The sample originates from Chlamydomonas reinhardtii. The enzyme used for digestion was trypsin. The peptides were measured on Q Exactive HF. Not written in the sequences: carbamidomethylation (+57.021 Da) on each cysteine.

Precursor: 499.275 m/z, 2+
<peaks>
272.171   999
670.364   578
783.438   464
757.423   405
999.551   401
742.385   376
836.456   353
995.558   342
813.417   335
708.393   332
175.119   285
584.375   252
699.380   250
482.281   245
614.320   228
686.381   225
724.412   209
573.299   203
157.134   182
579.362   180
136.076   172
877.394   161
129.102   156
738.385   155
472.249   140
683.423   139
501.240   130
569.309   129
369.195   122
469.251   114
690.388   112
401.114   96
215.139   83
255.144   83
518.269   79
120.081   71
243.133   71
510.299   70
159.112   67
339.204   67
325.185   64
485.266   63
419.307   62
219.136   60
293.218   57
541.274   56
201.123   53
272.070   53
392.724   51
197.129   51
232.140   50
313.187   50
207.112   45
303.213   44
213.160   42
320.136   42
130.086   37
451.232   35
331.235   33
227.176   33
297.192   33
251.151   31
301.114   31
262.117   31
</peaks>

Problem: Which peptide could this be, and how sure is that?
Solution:
* ALAGALGGDPR, 99%

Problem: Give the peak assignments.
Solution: 175.119 is y1+, 272.171 is y2+, 501.240 is y5+, 614.320 is y6+, 742.385 is y8+, 813.417 is y9+, 313.187 is b4+, 255.144 is y2-NH3+, 157.134 is a2+

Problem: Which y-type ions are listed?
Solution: y1, y2, y5, y6, y8 and y9.

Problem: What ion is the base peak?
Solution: Peak at m/z 272.171, assigned y2+: the last 2 residues (PR), charge 1+.

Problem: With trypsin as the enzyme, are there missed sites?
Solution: The peptide contains none.